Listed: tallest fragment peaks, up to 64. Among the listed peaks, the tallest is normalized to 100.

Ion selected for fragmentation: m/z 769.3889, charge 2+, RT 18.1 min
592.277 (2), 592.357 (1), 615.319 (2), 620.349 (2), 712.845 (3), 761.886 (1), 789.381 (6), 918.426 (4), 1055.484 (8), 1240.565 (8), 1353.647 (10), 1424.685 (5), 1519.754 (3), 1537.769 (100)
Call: IAIGGAHESSGQASPR, 99%
Chemical formula: C63H104N22O23 | Calculated mass: 1536.7645 Da | Matched intensity: 97% | Bond coverage: 8 of 15 | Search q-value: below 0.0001 | Organism: Caulobacter vibrioides
What each peak is: {"y12^2": 592.277, "a7": 592.357, "y6": 615.319, "b7": 620.349, "y15^2": 712.845, "y8": 789.381, "y9": 918.426, "y10": 1055.484, "y13": 1240.565, "y14": 1353.647, "y15": 1424.685, "precursor": 1537.769}

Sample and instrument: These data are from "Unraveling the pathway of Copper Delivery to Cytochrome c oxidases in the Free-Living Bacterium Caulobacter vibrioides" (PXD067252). Organism: Caulobacter vibrioides NA1000. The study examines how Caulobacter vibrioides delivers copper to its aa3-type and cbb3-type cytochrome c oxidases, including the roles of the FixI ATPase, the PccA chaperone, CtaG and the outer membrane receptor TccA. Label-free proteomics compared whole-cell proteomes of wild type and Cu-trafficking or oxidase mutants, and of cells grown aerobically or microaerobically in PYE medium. Sample details: strain: NA1000; material: whole cells. The digest was prepared with trypsin. Instrument: timsTOF Pro.